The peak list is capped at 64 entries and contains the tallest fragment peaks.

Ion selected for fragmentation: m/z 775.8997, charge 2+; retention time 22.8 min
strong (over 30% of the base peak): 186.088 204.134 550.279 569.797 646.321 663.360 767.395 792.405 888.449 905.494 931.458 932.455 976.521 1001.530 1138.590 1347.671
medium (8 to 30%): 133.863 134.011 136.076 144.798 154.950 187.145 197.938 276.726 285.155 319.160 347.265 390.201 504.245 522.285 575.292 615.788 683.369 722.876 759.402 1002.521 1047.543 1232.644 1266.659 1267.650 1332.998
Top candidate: GQVQHIELAANADGK (confident)
Modified residues: none; Elemental formula: C65H107N21O23; Monoisotopic mass: 1549.7849 Da; Mass error: -0.0 ppm; Share of listed intensity explained: 72%; Bonds covered: 12 of 14; From protein: Carbon monoxide dehydrogenase large chain (cutL1, A0A0D8FW69); Observed mass: 1549.785 Da; Order not shown by the fragments: G1-Q2, G14-K15
Marked peaks:
- y11, 1138.590
- y9, 888.449
- b6, 663.360
- b5, 550.279
- b9, 976.521
- b2, 186.088
- y2, 204.134
- y10, 1001.530
- prec-NH3²⁺, 767.395
- b13, 1347.671
- y11²⁺, 569.797
- b8, 905.494
- b7, 792.405
- y7, 646.321
- y13²⁺, 683.369
- y5, 504.245
- b12, 1232.644
- b3, 285.155
- y8, 759.402
- b10, 1047.543
- y12, 1266.659
- y4, 390.201
- y3, 319.160

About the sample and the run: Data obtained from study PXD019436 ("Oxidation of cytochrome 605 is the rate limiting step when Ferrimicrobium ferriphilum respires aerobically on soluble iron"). Species: Ferrimicrobium acidiphilum DSM 19497. For digestion, trypsin was used. Fragmentation: HCD; instrument: Orbitrap Fusion.